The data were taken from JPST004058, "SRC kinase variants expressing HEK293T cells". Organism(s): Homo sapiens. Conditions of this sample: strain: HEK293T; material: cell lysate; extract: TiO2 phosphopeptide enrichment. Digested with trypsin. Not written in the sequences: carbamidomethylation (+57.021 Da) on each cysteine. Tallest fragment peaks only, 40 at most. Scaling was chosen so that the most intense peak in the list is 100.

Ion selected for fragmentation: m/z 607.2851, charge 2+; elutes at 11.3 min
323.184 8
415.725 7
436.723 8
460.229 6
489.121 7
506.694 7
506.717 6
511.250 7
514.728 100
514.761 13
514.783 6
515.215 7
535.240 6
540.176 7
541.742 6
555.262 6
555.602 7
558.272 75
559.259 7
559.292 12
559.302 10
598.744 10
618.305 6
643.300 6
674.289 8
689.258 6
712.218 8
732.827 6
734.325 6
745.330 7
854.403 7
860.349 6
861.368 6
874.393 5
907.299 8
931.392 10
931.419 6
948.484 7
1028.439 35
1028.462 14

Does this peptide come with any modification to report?
Yes, it has phosphorylation on Y8.

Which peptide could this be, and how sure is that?
  GKPADAVY[Phospho]GQK - 99%

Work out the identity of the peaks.
y5 at 674.289, y6 +A at 745.330, y7 +D at 860.349, y8 +A at 931.392, y9 +P at 1028.439, y9++ at 514.728